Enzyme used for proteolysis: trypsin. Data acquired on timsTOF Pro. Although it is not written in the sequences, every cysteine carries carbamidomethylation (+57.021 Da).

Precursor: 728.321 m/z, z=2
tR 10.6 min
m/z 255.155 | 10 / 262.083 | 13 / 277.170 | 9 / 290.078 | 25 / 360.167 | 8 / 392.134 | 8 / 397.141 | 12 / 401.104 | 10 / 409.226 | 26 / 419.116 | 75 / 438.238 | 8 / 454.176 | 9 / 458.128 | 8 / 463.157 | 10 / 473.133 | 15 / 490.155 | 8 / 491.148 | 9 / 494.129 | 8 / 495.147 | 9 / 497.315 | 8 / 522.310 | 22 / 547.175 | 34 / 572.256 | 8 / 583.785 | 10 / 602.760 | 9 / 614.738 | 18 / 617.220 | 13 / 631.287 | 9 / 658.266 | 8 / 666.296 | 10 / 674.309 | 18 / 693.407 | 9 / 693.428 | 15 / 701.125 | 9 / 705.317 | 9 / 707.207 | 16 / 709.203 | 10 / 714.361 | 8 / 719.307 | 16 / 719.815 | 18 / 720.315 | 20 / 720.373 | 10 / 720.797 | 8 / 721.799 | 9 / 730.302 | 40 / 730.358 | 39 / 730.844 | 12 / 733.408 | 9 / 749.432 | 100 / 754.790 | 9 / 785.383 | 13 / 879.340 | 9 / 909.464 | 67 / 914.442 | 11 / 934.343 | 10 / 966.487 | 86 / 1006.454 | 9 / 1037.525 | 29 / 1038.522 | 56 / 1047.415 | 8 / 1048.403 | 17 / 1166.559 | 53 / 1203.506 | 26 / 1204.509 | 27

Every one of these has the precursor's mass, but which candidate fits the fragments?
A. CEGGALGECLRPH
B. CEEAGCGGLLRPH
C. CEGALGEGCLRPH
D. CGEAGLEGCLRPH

Option B, CEEAGCGGLLRPH. Matched b and y ions stand at 8 for A, 16 for B, 9 for C and 6 for D.

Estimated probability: 0.99
Ion assignments:
* 262.083 = a2
* 290.078 = b2
* 401.104 = b3-H2O
* 409.226 = y3
* 419.116 = b3
* 490.155 = b4
* 522.310 = y4
* 547.175 = b5
* 583.785 = y11²⁺
* 707.207 = b6
* 719.307 = precursor-H2O²⁺
* 719.815 = precursor-NH3²⁺
* 720.315 = precursor-NH3²⁺+i
* 749.432 = y7
* 909.464 = y8
* 934.343 = b9
* 966.487 = y9
* 1037.525 = y10
* 1047.415 = b10
* 1166.559 = y11
* 1203.506 = b11
* 1204.509 = b11+i